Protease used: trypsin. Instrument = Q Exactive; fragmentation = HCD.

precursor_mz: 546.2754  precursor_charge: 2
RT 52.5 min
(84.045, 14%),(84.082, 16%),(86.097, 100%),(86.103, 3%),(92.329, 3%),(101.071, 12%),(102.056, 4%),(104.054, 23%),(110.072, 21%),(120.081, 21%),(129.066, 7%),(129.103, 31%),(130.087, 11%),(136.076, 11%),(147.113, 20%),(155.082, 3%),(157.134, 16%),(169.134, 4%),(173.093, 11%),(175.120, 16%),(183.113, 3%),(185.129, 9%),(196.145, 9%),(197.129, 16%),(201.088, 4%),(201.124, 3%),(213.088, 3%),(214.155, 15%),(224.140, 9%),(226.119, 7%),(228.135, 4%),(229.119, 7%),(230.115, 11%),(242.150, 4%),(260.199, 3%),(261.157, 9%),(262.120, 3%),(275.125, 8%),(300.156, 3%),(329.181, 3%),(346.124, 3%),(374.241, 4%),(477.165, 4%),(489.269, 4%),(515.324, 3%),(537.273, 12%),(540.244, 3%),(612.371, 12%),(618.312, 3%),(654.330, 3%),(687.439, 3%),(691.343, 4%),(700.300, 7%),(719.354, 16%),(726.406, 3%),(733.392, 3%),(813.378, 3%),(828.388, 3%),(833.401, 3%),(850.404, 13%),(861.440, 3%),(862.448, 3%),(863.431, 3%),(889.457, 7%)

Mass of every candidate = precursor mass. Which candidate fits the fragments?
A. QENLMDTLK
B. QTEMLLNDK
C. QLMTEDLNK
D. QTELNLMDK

QLMTEDLNK, listed as C. Count of matched b and y ions: 2 for A, 5 for B, 8 for C and 4 for D.

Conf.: firm
Fragment annotation:
86.097: imm L/I
129.103: y1-H2O
104.054: imm M
147.113: y1
719.354: y6
84.082: imm K-NH3
214.155: a2
84.045: imm E-H2O
850.404: y7
101.071: a1
537.273: prec-H2O++
130.087: y1-NH3
261.157: y2
224.140: b2-H2O
229.119: int. DL
700.300: b6-H2O
242.150: b2
228.135: int. LN
489.269: y4
477.165: int. MTED
102.056: imm E
374.241: y3
346.124: int. TED
201.124: int. DL-CO
618.312: y5
813.378: b7-H2O